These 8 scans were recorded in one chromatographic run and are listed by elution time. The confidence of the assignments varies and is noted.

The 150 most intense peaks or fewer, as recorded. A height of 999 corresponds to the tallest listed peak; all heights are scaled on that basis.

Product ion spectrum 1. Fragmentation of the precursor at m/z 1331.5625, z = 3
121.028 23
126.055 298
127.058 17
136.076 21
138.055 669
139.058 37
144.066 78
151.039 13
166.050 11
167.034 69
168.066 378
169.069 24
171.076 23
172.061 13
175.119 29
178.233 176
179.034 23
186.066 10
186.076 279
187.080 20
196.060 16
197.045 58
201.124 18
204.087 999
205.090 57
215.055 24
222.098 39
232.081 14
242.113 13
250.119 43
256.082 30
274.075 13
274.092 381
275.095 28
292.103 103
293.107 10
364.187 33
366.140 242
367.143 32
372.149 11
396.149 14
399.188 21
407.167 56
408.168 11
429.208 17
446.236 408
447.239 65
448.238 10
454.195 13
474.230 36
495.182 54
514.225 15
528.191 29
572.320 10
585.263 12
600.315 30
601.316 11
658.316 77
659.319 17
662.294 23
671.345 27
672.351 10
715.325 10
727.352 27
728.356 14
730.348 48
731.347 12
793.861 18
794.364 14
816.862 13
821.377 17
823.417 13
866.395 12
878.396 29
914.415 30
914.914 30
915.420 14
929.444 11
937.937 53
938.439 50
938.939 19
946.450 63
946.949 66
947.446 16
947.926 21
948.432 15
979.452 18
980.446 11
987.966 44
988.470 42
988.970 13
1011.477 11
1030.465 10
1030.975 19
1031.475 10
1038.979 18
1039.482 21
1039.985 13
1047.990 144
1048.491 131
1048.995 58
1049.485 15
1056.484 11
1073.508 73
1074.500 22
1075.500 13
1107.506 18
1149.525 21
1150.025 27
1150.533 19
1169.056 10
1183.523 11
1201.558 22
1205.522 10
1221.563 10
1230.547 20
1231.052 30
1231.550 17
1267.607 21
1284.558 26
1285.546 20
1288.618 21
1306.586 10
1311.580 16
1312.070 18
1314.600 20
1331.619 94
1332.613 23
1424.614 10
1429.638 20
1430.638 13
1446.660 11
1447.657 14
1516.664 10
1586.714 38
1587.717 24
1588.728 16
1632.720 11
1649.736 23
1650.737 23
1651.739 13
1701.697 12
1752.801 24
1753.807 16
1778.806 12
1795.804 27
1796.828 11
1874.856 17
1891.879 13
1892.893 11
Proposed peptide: TVYVHANQTGYPDPSSR, glycosylated (about 2101 Da of glycan, composition uncertain) (highly likely)
Matched peaks:
ion	m/z
imm Y	136.076
HexNAc fragment	138.055
HexNAc fragment iso1	139.058
HexNAc fragment	144.066
HexNAc-2H2O	168.066
HexNAc-2H2O iso1	169.069
y1+	175.119
HexNAc-H2O	186.076
HexNAc-H2O iso1	187.080
b2+	201.124
HexNAc	204.087
HexNAc iso1	205.090
NeuAc-H2O	274.092
NeuAc-H2O iso1	275.095
NeuAc	292.103
NeuAc iso1	293.107
b3+	364.187
HexHexNAc	366.140
HexHexNAc iso1	367.143
y4-NH3+	429.208
y4+	446.236
y4+ iso1	447.239
y4+ iso2	448.238
Hex2HexNAc	528.191
a5+	572.320
b5+	600.315
b5+ iso1	601.316
y6+	658.316
y6+ iso1	659.319
b6+	671.345
b6+ iso1	672.351
y13++	715.325
y7+	821.377
y8+	878.396
Y0++	946.450
Y0++ iso1	946.949
Y0++ iso2	947.446
y9+	979.452
Y1++	1047.990
Y1++ iso1	1048.491
Y1++ iso2	1048.995
y10+	1107.506
Y2++	1149.525
Y2++ iso1	1150.025
Y2++ iso2	1150.533
y11+	1221.563
Y3++	1230.547
Y3++ iso1	1231.052
Y3++ iso2	1231.550
Y4++	1311.580
b12-NH3+	1314.600
y13+	1429.638
y13+ iso1	1430.638
b13+	1446.660
b13+ iso1	1447.657
Y0+	1891.879
Y0+ iso1	1892.893

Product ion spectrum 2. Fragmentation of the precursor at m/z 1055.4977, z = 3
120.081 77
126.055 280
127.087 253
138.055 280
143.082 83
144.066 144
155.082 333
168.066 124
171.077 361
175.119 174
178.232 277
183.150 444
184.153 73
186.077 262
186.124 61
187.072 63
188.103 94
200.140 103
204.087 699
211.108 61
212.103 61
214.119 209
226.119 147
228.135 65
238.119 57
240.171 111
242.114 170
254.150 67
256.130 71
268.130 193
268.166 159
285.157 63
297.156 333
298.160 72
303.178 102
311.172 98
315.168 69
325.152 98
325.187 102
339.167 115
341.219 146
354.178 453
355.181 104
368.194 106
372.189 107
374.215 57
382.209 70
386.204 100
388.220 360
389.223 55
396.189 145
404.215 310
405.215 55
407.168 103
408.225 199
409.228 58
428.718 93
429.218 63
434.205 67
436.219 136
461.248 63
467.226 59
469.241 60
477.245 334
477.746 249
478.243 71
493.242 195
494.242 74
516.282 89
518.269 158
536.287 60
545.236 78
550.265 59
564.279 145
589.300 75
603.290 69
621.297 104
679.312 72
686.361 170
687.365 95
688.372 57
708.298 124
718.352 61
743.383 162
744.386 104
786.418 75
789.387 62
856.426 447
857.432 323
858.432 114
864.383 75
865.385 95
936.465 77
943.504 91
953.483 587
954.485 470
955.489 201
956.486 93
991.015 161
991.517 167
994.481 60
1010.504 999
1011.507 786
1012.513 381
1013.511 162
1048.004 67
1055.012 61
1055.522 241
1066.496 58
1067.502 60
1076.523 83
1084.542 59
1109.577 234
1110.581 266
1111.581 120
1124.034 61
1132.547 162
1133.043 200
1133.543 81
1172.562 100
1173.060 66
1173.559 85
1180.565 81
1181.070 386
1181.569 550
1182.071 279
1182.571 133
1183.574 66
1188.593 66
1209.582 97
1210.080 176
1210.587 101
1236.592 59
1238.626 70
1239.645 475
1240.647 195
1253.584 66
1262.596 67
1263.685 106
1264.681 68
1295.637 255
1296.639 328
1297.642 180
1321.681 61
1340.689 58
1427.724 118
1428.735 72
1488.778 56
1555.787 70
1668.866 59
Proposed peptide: no peptide assigned

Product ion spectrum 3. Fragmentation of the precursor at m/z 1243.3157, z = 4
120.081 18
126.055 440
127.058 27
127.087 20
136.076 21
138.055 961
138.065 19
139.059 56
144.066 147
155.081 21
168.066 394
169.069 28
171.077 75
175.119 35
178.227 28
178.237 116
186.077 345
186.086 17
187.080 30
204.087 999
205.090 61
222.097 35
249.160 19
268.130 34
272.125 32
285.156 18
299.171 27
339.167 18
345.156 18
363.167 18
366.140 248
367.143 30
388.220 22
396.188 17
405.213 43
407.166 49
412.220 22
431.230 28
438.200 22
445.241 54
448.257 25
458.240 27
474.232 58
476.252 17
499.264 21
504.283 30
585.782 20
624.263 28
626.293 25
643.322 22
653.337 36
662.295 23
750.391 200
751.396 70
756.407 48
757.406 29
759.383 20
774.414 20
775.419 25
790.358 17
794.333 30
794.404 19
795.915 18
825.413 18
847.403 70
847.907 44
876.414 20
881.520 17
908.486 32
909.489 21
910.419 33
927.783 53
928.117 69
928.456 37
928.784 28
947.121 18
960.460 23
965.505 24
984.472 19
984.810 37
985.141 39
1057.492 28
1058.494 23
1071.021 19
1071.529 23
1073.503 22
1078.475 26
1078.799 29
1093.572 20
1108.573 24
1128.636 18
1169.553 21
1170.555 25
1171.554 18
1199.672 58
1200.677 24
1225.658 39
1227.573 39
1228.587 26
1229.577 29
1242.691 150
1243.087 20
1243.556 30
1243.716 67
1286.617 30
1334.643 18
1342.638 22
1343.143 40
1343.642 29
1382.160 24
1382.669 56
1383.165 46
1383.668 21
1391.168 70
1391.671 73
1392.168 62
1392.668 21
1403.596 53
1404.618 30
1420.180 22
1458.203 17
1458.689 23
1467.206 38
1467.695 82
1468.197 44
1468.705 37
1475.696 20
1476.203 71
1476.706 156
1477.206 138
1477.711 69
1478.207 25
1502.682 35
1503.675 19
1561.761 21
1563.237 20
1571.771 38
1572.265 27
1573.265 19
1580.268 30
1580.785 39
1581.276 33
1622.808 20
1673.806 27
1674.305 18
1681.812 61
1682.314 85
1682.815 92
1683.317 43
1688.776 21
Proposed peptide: YIQVVYLHNNNISVVGSSDFC(+57.02)PPGHNTK, glycosylated (about 1810 Da of glycan, composition uncertain), taking the precursor as the M+1 isotope peak (highly likely)
Matched peaks:
ion	m/z
imm F	120.081
int. PG-CO	127.087
imm Y	136.076
HexNAc fragment	138.055
HexNAc fragment iso1	139.059
HexNAc fragment	144.066
int. PG	155.081
HexNAc-2H2O	168.066
HexNAc-2H2O iso1	169.069
HexNAc-H2O	186.077
HexNAc-H2O iso1	187.080
HexNAc	204.087
HexNAc iso1	205.090
a2+	249.160
HexHexNAc	366.140
HexHexNAc iso1	367.143
b3+	405.213
y4+	499.264
b4+	504.283
y6+	653.337
y7+	750.391
y7+ iso1	751.396
y8+	910.419
y9+	1057.492
y9+ iso1	1058.494
b25-NH3++	1391.168
b25-NH3++ iso1	1391.671
b25-NH3++ iso2	1392.168
b25-NH3++ iso3	1392.668
y13+	1403.596
y14+	1502.682
y14+ iso1	1503.675
Y0++	1580.268
Y1++	1681.812
Y1++ iso1	1682.314
Y1++ iso2	1682.815
Y1++ iso3	1683.317
y16+	1688.776

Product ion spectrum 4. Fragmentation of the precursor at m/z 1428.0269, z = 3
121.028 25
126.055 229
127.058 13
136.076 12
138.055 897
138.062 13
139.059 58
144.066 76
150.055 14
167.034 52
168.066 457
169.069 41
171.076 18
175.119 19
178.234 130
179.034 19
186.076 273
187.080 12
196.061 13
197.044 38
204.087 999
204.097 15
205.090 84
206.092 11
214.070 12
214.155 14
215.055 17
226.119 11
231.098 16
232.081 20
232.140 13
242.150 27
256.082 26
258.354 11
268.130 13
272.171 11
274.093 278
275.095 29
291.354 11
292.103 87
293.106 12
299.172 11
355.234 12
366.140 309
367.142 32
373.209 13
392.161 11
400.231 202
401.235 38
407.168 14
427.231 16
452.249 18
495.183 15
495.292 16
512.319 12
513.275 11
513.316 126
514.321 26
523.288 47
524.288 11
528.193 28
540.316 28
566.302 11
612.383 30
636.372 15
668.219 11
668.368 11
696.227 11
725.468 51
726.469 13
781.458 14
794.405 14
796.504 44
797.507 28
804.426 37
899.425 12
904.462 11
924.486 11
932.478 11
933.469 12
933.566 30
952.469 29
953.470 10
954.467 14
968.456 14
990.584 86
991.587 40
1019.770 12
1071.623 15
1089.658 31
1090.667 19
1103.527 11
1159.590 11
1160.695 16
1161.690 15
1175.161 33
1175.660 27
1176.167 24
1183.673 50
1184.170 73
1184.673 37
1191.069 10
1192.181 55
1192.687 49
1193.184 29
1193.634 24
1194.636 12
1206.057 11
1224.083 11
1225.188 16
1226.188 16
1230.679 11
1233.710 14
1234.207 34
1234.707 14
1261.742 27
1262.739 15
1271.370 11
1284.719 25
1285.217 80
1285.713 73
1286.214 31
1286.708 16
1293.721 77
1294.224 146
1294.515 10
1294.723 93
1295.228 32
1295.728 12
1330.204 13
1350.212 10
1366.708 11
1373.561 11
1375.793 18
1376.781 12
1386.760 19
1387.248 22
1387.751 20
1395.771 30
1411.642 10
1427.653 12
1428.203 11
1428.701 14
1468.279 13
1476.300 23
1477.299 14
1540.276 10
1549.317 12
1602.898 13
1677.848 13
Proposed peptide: QLINALQINNTAVGHALVLPAGR carrying about 1899 Da of N-glycan of unsettled composition (highly likely)
Matched peaks:
ion	m/z
HexNAc fragment	138.055
HexNAc fragment iso1	139.059
HexNAc fragment	144.066
HexNAc-2H2O	168.066
HexNAc-2H2O iso1	169.069
y1+	175.119
HexNAc-H2O	186.076
HexNAc-H2O iso1	187.080
HexNAc	204.087
HexNAc iso1	205.090
HexNAc iso2	206.092
a2+	214.155
int. PAG	226.119
y2+	232.140
b2+	242.150
int. INA	299.172
b3+	355.234
HexHexNAc	366.140
HexHexNAc iso1	367.142
y4+	400.231
y4+ iso1	401.235
int. NALQ	427.231
b4-NH3+	452.249
a5+	512.319
y5+	513.316
y5+ iso1	514.321
b5-NH3+	523.288
b5-NH3+ iso1	524.288
Hex2HexNAc	528.193
b5+	540.316
y6+	612.383
b6-NH3+	636.372
y7+	725.468
y7+ iso1	726.469
b7+	781.458
y8+	796.504
y8+ iso1	797.507
y9+	933.566
y10+	990.584
y10+ iso1	991.587
y21++	1071.623
y11+	1089.658
y11+ iso1	1090.667
y12+	1160.695
y12+ iso1	1161.690
Y0++	1192.181
Y0++ iso1	1192.687
Y0++ iso2	1193.184
y13+	1261.742
y13+ iso1	1262.739
Y1++	1293.721
Y1++ iso1	1294.224
Y1++ iso2	1294.723
Y1++ iso3	1295.228
y14+	1375.793
Y2+Fuc++	1468.279
Y3++	1476.300
y16+	1602.898

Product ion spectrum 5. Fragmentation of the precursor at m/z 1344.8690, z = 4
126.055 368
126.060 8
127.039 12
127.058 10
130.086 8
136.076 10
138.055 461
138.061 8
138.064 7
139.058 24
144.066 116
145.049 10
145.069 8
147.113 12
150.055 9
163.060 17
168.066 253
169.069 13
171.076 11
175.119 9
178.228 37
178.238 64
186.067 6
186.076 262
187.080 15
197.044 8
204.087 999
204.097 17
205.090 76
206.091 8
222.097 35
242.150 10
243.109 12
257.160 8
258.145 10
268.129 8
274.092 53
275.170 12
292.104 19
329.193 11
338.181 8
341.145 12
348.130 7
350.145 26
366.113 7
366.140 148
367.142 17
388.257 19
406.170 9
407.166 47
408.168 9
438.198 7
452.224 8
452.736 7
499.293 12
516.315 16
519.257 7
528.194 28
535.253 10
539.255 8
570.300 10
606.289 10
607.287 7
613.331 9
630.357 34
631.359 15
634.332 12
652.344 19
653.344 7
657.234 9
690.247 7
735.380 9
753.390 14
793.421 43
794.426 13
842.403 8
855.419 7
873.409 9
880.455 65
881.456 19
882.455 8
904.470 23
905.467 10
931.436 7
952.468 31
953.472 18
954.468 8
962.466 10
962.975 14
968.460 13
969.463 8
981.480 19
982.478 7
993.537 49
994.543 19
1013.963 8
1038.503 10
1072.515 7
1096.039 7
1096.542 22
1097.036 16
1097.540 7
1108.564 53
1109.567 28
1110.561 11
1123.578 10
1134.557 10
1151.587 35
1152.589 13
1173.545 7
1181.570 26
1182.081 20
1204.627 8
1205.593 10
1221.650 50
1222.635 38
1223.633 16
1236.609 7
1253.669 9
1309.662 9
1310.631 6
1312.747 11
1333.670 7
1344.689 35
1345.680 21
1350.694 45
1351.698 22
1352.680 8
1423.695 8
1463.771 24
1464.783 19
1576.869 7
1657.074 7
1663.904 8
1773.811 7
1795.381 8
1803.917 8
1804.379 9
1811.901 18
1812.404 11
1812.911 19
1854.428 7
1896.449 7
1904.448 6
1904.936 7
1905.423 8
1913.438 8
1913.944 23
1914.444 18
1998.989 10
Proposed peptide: no confident match

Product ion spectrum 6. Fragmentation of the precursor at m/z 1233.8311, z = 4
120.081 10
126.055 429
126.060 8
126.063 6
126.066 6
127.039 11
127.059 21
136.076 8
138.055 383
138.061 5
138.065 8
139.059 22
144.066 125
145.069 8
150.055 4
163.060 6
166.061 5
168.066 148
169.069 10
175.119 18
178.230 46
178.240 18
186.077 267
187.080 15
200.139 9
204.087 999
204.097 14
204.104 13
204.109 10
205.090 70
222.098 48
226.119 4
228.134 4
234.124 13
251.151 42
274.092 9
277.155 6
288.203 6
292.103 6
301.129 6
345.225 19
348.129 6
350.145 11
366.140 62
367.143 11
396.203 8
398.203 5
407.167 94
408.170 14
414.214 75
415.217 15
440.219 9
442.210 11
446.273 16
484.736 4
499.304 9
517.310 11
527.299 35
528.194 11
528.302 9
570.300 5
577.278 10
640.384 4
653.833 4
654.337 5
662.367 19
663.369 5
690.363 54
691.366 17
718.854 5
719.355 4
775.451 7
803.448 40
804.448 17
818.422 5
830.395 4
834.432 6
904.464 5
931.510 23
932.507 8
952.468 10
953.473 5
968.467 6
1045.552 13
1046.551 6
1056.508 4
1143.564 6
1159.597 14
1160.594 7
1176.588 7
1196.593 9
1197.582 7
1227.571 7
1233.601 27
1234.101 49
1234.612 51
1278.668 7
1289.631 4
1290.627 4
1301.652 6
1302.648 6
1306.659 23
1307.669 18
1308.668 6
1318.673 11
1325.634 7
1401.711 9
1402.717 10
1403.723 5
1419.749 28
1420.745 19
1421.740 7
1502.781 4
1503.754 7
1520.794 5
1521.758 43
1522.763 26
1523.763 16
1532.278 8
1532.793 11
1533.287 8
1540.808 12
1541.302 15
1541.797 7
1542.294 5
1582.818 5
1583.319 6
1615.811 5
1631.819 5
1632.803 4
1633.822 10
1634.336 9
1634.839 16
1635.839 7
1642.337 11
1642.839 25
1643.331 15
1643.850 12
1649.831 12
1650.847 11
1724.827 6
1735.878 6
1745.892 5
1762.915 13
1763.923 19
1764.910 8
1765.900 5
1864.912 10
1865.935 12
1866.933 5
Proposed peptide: IHYLYLQNNFITELPVESFQNATGLR plus an N-glycan near 1851 Da; its composition is open, taking the precursor as the M+1 isotope peak (highly likely)
Matched peaks:
ion	m/z
HexNAc fragment	138.055
HexNAc fragment iso1	139.059
HexNAc fragment	144.066
HexNAc fragment iso1	145.069
HexNAc-2H2O	168.066
HexNAc-2H2O iso1	169.069
y1+	175.119
HexNAc-H2O	186.077
HexNAc-H2O iso1	187.080
HexNAc	204.087
b2+	251.151
int. YL	277.155
int. HY	301.129
y3+	345.225
HexHexNAc	366.140
HexHexNAc iso1	367.143
b3+	414.214
b3+ iso1	415.217
int. YLY	440.219
y4+	446.273
a4+	499.304
y5+	517.310
b4+	527.299
Hex2HexNAc	528.194
b4+ iso1	528.302
int. HYLY	577.278
a5+	662.367
a5+ iso1	663.369
b5+	690.363
b5+ iso1	691.366
a6+	775.451
b6+	803.448
b6+ iso1	804.448
b7+	931.510
b7+ iso1	932.507
b8+	1045.552
b8+ iso1	1046.551
b9+	1159.597
b9+ iso1	1160.594
a10+	1278.668
b10+	1306.659
b10+ iso1	1307.669
b10+ iso2	1308.668
y12+	1318.673
b11+	1419.749
b11+ iso1	1420.745
b11+ iso2	1421.740
Y0++	1540.808
Y0++ iso1	1541.302
Y0++ iso2	1541.797
Y0++ iso3	1542.294
Y1++	1642.337
Y1++ iso1	1642.839
Y1++ iso2	1643.331
b13+	1649.831
b13+ iso1	1650.847
b14+	1762.915
b14+ iso1	1763.923

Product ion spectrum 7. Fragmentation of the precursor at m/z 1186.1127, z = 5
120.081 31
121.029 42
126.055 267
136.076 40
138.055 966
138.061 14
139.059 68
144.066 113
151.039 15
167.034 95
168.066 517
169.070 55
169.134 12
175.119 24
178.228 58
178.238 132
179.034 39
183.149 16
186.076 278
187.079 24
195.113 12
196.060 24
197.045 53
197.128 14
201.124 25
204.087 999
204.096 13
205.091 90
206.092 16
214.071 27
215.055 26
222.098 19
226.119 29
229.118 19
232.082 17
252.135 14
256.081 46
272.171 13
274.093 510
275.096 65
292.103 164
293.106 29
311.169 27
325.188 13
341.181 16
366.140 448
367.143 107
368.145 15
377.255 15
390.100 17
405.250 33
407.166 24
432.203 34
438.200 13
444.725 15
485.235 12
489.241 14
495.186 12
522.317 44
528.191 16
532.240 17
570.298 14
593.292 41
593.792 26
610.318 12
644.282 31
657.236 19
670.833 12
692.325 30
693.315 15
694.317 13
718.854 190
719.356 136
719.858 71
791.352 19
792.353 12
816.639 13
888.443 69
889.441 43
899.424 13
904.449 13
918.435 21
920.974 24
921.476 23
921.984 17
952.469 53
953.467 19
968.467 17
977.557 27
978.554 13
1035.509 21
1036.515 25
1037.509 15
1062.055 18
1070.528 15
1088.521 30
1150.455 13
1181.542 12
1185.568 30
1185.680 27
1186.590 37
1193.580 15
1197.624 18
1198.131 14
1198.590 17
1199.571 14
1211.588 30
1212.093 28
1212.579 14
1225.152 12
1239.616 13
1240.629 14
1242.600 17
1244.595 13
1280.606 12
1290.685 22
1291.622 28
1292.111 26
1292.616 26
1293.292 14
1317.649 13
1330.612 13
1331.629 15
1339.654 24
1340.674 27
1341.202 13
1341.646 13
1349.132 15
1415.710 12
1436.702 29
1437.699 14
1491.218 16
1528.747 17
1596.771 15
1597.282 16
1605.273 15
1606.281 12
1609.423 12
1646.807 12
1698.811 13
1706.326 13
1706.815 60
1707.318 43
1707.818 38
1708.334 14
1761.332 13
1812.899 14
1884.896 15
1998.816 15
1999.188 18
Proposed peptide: no reliable match

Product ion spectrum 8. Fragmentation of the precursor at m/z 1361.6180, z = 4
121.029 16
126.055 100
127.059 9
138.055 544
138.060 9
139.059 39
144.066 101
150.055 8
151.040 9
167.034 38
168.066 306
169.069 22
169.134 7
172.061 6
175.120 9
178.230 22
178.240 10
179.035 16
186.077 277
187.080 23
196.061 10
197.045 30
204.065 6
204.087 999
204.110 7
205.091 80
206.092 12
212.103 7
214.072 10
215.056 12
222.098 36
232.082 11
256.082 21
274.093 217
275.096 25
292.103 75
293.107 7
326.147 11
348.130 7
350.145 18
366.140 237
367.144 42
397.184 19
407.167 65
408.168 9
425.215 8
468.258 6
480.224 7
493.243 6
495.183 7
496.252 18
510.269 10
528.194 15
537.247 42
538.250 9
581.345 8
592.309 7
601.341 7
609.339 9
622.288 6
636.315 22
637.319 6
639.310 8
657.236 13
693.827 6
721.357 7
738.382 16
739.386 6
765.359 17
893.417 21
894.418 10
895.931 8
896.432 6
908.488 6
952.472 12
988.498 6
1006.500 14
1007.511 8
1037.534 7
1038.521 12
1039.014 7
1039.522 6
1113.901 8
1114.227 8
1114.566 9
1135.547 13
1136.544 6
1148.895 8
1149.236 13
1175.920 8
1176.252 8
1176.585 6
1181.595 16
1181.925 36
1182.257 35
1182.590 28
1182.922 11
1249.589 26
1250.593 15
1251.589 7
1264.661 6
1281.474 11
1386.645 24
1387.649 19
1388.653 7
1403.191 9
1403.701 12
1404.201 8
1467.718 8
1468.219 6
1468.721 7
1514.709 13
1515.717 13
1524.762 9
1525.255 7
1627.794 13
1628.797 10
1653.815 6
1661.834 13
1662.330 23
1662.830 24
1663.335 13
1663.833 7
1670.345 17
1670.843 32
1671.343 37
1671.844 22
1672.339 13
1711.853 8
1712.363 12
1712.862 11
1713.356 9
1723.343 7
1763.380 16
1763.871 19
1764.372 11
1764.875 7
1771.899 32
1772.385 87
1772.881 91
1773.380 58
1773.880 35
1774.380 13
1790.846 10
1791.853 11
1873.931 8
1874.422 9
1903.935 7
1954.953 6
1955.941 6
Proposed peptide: VPNNALEGLENLTALYLQHNEIQEVGSSMR carrying about 2102 Da of N-glycan of unsettled composition, taking the precursor as the M+2 isotope peak (highly likely)
Matched peaks:
ion	m/z
HexNAc fragment	138.055
HexNAc fragment iso1	139.059
HexNAc fragment	144.066
HexNAc-2H2O	168.066
HexNAc-2H2O iso1	169.069
HexNAc-H2O	186.077
HexNAc-H2O iso1	187.080
HexNAc	204.087
HexNAc iso1	205.091
HexNAc iso2	206.092
int. PN	212.103
int. PNN	326.147
HexHexNAc	366.140
HexHexNAc iso1	367.144
int. PNNA	397.184
a5+	468.258
b5+	496.252
int. PNNAL	510.269
Hex2HexNAc	528.194
y5+	537.247
y5+ iso1	538.250
y6+	636.315
y6+ iso1	637.319
int. PNNALE	639.310
b7+	738.382
b7+ iso1	739.386
y7+	765.359
y8+	893.417
y8+ iso1	894.418
y16++	952.472
y9+	1006.500
y9+ iso1	1007.511
y18++	1038.521
y18++ iso1	1039.014
y18++ iso2	1039.522
y10+	1135.547
y10+ iso1	1136.544
Y1+++	1181.595
Y1+++ iso1	1181.925
Y1+++ iso2	1182.257
Y1+++ iso3	1182.590
y11+	1249.589
y11+ iso1	1250.593
y11+ iso2	1251.589
y12+	1386.645
y12+ iso1	1387.649
y12+ iso2	1388.653
y13+	1514.709
y13+ iso1	1515.717
y14+	1627.794
y14+ iso1	1628.797
Y0++	1670.345
Y0++ iso1	1670.843
Y0++ iso2	1671.343
Y0++ iso3	1671.844
y15+	1790.846
y15+ iso1	1791.853

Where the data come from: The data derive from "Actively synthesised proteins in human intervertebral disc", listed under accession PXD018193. Organism(s): Homo sapiens. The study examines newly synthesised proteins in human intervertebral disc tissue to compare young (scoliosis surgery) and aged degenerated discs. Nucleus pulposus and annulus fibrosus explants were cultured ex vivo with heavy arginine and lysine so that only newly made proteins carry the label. Digestion of the proteins employed trypsin. Which instrument and fragmentation? Orbitrap Fusion Lumos and HCD.